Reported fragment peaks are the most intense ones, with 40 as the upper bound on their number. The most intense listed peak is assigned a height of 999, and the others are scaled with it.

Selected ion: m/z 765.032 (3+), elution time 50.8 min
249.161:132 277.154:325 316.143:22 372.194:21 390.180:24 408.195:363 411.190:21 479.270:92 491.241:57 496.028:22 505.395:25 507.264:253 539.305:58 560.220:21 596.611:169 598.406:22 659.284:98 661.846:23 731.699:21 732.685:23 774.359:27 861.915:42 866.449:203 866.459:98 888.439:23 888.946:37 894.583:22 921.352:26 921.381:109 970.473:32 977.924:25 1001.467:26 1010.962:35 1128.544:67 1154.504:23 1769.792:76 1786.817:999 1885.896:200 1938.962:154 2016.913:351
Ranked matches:
1. YIMVPSGNM(ox)GVFDPTEIHNR (prob. 0.90)
Formula: C100H153N27O31S2 | Matched intensity: 73% | Backbone bonds with an ion: 7 of 19 | Protein match: Protein cornichon homolog 4 (CNIH4, Q9P003) | Taxon: Homo sapiens | Residues whose order the peaks leave open: Y1-I2, P5-V11, P14-E16, I17-R20
Assignments: 539.305 y4, 866.449 y7 +PTE, 491.241 y8²⁺ +D, 1128.544 y9 +F, 1786.817 y16, 1885.896 y17 +V, 2016.913 y18 +M, 277.154 b2 +YI, 408.195 b3 +M, 507.264 b4 +V, 1769.792 y16-NH3, 249.161 a2, 479.270 a4

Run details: Species sampled: Homo sapiens. Recorded for this sample: strain: FreeStyle 293-F; material: cells; treatment: vehicle (DMSO); time: 10 min. Enzymatic digestion was performed using trypsin.